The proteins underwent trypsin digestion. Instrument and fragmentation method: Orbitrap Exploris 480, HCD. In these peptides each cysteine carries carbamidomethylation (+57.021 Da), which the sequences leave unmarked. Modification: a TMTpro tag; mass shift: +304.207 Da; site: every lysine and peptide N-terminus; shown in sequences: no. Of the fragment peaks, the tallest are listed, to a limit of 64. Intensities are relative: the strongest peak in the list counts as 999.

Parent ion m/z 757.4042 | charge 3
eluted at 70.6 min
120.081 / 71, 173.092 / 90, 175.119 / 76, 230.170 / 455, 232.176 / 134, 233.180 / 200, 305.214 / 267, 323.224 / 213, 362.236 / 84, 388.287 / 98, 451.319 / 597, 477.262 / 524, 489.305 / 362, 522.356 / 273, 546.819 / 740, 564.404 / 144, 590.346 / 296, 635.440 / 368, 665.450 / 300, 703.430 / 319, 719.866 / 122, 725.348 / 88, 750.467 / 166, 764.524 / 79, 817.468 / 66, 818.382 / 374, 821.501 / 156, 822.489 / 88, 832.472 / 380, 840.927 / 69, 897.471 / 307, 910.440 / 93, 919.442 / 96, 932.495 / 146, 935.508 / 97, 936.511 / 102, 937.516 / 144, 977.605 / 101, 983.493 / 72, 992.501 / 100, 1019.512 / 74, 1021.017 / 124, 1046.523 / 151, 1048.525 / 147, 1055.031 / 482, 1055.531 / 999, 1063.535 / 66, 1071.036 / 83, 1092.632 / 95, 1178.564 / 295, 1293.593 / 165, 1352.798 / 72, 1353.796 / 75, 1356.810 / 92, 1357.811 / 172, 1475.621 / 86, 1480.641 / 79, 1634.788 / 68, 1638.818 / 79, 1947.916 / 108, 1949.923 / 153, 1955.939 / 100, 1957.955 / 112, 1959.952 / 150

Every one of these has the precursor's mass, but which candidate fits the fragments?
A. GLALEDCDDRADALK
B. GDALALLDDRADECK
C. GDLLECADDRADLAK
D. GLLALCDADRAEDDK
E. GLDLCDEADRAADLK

Chosen: C (GDLLECADDRADLAK). The number of matched b and y ions is 16 for A, 5 for B, 24 for C, 3 for D and 16 for E.

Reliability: very high
Matched peaks: 546.819 is y7^2 | 451.319 is y1 | 477.262 is b2 | 832.472 is b5 | 818.382 is b12^2 | 635.440 is y3 | 489.305 is y6^2 | 703.430 is b4 | 897.471 is y13^2 | 590.346 is b3 | 1178.564 is b8 | 522.356 is y2 | 305.214 is intact tag | 750.467 is y4 | 1293.593 is b9 | 821.501 is y5 | 719.866 is y10^2 | 977.605 is y6 | 992.501 is b6 | 1092.632 is y7 | 910.440 is b14^2 | 725.348 is b10^2 | 362.236 is b1 | 840.927 is y12^2 | 1063.535 is b7